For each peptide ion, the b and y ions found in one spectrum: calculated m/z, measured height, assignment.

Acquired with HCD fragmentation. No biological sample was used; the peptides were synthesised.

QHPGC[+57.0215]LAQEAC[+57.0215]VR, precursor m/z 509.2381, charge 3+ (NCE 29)
(175.12, 16) y(1)
(253.13, 2) y(4)^2
(266.12, 7) b(2)
(274.19, 11) y(2)
(290.62, 13) b(5)^2
(347.16, 17) b(6)^2
(381.68, 6) y(6)^2
(382.68, 20) b(7)^2
(434.22, 26) y(3)
(446.71, 6) b(8)^2
(505.26, 68) y(4)
(580.23, 34) b(5)
(630.79, 11) y(11)^2
(634.30, 100) y(5)
(676.30, 18) b(12)^2
(693.31, 40) b(6)
(762.36, 99) y(6)
(764.35, 30) b(7)
(833.39, 25) y(7)
(892.41, 3) b(8)

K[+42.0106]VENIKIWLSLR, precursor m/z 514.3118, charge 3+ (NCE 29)
(175.12, 5) y(1)
(270.18, 19) b(2)
(288.20, 2) y(2)
(337.70, 3) y(5)^2
(375.24, 15) y(3)
(377.73, 2) b(6)^2
(394.24, 3) y(6)^2
(399.22, 5) b(3)
(434.27, 6) b(7)^2
(458.29, 7) y(7)^2
(488.32, 28) y(4)
(514.83, 16) y(8)^2
(527.31, 4) b(8)^2
(571.86, 12) y(9)^2
(626.35, 24) b(5)
(627.37, 30) b(10)^2
(636.38, 100) y(10)^2
(674.40, 55) y(5)
(685.91, 38) y(11)^2
(754.45, 4) b(6)
(787.48, 33) y(6)
(867.53, 7) b(7)
(915.58, 10) y(7)
(1028.66, 1) y(8)

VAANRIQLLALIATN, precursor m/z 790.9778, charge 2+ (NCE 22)
(133.06, 9) y(1)
(234.11, 33) y(2)
(305.15, 30) y(3)
(418.23, 18) y(4)
(490.31, 5) b(9)^2
(512.29, 2) b(5)
(525.82, 45) b(10)^2
(531.31, 16) y(5)
(582.37, 100) b(11)^2
(602.35, 12) y(6)
(625.38, 6) b(6)
(638.91, 85) b(12)^2
(674.43, 75) b(13)^2
(715.43, 5) y(7)
(724.95, 42) b(14)^2
(753.44, 6) b(7)
(828.52, 3) y(8)
(866.52, 6) b(8)
(956.58, 2) y(9)
(979.60, 22) b(9)
(1050.64, 27) b(10)
(1163.73, 36) b(11)
(1276.81, 39) b(12)
(1347.85, 23) b(13)